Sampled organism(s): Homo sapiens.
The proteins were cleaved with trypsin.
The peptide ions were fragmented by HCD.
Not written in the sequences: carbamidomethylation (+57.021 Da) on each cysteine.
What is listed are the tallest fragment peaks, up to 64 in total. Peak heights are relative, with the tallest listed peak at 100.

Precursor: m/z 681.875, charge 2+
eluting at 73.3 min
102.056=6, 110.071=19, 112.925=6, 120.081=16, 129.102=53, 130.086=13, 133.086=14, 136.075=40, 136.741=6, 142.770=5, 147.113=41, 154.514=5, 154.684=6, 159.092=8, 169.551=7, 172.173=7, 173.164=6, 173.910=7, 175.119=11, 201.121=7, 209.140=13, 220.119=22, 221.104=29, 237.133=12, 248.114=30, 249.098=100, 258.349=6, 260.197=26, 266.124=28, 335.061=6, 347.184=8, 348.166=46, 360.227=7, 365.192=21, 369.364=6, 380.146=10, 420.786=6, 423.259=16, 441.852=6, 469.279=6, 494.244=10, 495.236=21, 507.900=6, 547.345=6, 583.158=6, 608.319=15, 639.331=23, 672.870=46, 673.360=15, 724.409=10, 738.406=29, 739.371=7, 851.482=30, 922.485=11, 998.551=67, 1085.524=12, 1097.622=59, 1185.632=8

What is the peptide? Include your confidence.
QHVFLVSEYLK
Chance of being right: 99%
Could also be: none close

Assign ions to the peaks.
{"y1 +K": 147.113, "y2 +L": 260.197, "y3 +Y": 423.259, "y5 +SE": 639.331, "y6 +V": 738.406, "y7 +L": 851.482, "y8 +F": 998.551, "y9 +V": 1097.622, "b2 +QH": 266.124, "b3 +V": 365.192, "b6 +FLV": 724.409, "y1-18": 129.102, "y1-17": 130.086, "b2-18": 248.114, "b2-17": 249.098, "b3-18": 347.184, "b3-17": 348.166, "b4-18": 494.244, "b4-17": 495.236, "b5-17": 608.319, "b8-18": 922.485, "p-18^2": 672.870, "p-17^2": 673.360, "int. HV-28": 209.140, "int. HV": 237.133, "int. VFL": 360.227, "int. SEY": 380.146, "immonium E": 102.056, "immonium H": 110.071, "immonium F": 120.081, "immonium Y": 136.075}

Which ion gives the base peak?
m/z 249.098 is due to b2-17, that is, the first 2 residues (QH), charge 1+ after loss of ammonia.

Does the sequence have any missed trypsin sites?
The peptide contains none.